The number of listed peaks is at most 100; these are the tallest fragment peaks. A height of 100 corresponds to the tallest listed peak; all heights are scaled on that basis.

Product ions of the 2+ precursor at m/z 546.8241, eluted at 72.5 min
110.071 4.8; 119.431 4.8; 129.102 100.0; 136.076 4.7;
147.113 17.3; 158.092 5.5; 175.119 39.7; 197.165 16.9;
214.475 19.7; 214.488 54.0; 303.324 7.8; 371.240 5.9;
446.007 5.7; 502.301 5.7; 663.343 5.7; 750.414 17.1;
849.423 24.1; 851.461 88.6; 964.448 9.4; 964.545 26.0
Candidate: KITTFIVDR
Conf.: 99%
PTMs: none; Formula: C50H85N13O14; Monoisotopic mass: 1091.6339 Da; Precursor mass error: -0.2 ppm; Cleavages seen: 5 of 8; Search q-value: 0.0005; Protein match: Cyclic dehypoxanthine futalosine synthase (mqnC, B9L9I9); Protein positions: 35-43; Residues the ladder does not order: T4-F5, I6-D8
What each peak is: y7 851.461 | y1 175.119 | y8 964.545 | y6 750.414 | y4 502.301 | y1-NH3 158.092

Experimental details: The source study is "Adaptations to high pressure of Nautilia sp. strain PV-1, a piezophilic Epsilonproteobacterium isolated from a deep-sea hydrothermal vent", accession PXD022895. Material from Nautilia sp. PV-1 was analysed. The digest was prepared with trypsin. Spectra from Q Exactive HF.